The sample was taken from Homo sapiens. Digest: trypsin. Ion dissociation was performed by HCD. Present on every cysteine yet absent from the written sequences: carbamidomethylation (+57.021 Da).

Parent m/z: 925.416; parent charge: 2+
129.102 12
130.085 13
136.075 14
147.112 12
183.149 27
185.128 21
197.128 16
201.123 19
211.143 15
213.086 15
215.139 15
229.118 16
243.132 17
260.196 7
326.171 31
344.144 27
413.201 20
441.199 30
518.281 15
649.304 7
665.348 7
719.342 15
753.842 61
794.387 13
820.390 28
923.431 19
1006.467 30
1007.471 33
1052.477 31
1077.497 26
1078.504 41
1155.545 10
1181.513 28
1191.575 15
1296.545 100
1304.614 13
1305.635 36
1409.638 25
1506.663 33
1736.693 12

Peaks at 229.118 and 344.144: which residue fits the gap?
gap=115.026; residue=aspartate (D); residue mass=115.027

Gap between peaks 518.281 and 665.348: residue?
With a residue mass of 147.068, phenylalanine (F) matches the gap of 147.067.

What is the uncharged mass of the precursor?
1848.817 Da = 2 × (m/z − 1.00728).

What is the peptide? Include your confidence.
#1 IDDPIDEEEEFEELK (high, 99%)

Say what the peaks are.
| m/z | ion |
|---|---|
| 129.102 | y1-H2O |
| 130.085 | y1-NH3 |
| 147.112 | y1 |
| 183.149 | int(PI-CO) |
| 201.123 | a2 |
| 211.143 | int(PI) |
| 213.086 | int(DP) |
| 215.139 | int(EL-CO) |
| 229.118 | b2 |
| 243.132 | int(EL) |
| 260.196 | y2 |
| 326.171 | int(DPI) |
| 344.144 | b3 |
| 413.201 | a4 |
| 441.199 | b4 |
| 518.281 | y4 |
| 665.348 | y5 |
| 753.842 | y12++ |
| 794.387 | y6 |
| 923.431 | y7 |
| 1052.477 | y8 |
| 1181.513 | y9 |
| 1296.545 | y10 |
| 1409.638 | y11 |
| 1506.663 | y12 |

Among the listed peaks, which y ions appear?
y1, y2, y4, y5, y6, y7, y8, y9, y10, y11 and y12.

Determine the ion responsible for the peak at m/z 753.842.
Peak m/z 753.842 -> y12++: the last 12 residues (PIDEEEEFEELK), charge 2+.

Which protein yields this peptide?
PH-interacting protein (PHIP, Q8WWQ0), residues 1746 to 1760.